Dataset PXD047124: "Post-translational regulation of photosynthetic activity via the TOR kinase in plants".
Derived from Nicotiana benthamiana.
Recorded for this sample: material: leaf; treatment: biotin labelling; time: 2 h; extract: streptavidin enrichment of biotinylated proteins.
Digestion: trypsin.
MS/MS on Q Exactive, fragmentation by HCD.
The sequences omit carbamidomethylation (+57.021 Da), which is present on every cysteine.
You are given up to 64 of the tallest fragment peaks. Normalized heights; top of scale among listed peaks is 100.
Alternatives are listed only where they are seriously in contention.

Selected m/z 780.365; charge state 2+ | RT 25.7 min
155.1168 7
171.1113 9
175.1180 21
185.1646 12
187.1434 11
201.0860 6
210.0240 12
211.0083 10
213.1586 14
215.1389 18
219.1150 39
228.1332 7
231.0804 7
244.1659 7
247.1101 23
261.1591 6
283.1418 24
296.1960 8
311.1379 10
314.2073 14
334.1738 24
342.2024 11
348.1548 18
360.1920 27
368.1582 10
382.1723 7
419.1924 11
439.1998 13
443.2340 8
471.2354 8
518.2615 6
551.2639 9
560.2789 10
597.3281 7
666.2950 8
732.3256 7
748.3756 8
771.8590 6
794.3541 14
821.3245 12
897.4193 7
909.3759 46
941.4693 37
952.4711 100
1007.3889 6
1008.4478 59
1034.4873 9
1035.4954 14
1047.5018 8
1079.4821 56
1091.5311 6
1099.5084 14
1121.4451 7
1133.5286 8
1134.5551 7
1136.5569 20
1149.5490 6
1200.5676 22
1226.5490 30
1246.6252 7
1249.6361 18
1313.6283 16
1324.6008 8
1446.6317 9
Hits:
1. LGYFAVDQDSTSEK (confidence 0.99)
Calculated monoisotopic mass: 1558.7151 Da
Backbone bonds with an ion: 9 of 13
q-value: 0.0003
Observed mass: 1558.715 Da
Residues the ladder does not order: S10-K14
Annotated peaks: 171.11: b2, 334.17: b3, 368.16: internal-GYF, 382.17: internal-YFA, 551.26: y5, 666.30: y6, 748.38: b7-H2O, 771.86: parent-NH3++, 794.35: y7, 909.38: y8, 1008.45: y9, 1079.48: y10, 1226.55: y11, 1446.63: y13